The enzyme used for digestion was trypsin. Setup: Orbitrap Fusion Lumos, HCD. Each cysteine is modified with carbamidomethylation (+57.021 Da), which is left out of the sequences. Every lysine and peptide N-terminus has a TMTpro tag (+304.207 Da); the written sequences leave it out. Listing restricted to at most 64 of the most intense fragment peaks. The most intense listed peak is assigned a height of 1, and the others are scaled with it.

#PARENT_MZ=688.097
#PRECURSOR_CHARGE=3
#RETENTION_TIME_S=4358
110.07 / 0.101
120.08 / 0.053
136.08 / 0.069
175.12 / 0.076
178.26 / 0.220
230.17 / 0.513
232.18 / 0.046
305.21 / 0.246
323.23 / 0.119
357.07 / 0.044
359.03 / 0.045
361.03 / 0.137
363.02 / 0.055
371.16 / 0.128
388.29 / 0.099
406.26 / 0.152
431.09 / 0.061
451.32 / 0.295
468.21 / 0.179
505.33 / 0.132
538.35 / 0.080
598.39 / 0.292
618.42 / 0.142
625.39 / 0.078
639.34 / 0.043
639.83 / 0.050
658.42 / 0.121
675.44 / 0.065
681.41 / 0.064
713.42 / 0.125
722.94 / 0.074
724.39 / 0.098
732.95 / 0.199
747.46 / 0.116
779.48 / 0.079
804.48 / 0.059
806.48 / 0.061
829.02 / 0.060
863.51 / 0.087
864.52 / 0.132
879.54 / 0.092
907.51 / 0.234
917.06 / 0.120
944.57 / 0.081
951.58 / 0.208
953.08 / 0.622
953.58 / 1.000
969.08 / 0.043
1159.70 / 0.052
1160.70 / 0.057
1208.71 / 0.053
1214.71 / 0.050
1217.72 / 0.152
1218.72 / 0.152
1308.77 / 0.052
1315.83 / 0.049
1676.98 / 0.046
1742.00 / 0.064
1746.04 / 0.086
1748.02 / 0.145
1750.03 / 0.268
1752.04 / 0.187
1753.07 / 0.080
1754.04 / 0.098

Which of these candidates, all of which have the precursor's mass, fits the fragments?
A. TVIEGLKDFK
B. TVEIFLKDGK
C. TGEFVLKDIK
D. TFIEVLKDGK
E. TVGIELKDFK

A = TVIEGLKDFK. Matched b and y ions per candidate: 16 for A, 9 for B, 4 for C, 4 for D and 11 for E.

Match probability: 99%
Fragment matches: 451.32 (y1) | 598.39 (y2) | 305.21 (tag ion) | 732.95 (b8^2+) | 406.26 (b1) | 618.42 (b3) | 505.33 (b2) | 713.42 (y3) | 658.42 (y6^2+) | 747.46 (b4) | 779.48 (y8^2+) | 722.94 (y7^2+) | 675.44 (b7^2+) | 806.48 (b9^2+) | 829.02 (y9^2+) | 804.48 (b5) | 120.08 (imm. F) | 1315.83 (y6)